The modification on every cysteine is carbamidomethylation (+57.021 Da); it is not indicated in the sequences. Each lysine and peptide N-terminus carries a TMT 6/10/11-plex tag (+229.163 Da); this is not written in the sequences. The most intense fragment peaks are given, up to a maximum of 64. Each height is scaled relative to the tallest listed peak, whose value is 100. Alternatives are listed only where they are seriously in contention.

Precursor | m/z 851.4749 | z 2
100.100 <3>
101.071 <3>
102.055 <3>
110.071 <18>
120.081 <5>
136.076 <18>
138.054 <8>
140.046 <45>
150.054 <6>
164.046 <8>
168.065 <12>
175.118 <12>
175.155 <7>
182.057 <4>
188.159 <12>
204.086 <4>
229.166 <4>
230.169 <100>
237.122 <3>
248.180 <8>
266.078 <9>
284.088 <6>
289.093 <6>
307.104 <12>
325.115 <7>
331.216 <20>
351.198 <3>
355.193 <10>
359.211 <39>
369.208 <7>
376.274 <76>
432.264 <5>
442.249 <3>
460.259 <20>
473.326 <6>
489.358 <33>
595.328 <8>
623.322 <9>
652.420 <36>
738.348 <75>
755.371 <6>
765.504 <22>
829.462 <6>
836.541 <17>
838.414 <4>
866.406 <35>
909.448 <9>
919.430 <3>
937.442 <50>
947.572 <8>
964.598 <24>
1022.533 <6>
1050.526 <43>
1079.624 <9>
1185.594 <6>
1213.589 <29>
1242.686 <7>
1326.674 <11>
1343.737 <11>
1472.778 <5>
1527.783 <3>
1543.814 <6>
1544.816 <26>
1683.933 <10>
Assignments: 230.17: whole tag, 376.27: y1, 738.35: b4, 937.44: b6, 1050.53: b7, 359.21: b1, 652.42: y3, 866.41: b5, 489.36: y2, 1213.59: b8, 964.60: y6, 765.50: y4, 460.26: b2, 331.22: a1, 136.08: imm(Y), 836.54: y5, 1326.67: b9, 1343.74: y9, 1079.62: y7, 623.32: b3, 909.45: a6, 947.57: y6-NH3, 595.33: a3, 1242.69: y8, 1022.53: a7, 1185.59: a8, 432.26: a2, 838.41: a5, 919.43: b6-H2O, 101.07: imm(Q), 102.06: imm(E), 442.25: b2-H2O
Likeliest peptide: ETYDQALYIK (0.99)
Formula: C73[13C]8H126N14[15N]2O23 | Calculated monoisotopic mass: 1700.9391 Da | Error: -2.3 ppm | Cleavages seen: 9 of 9 | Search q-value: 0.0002 | Taxon: Nematostella vectensis

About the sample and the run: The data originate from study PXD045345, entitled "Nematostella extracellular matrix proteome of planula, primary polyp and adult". Taxon: Nematostella vectensis. The digestion used trypsin. These spectra were measured on Q Exactive.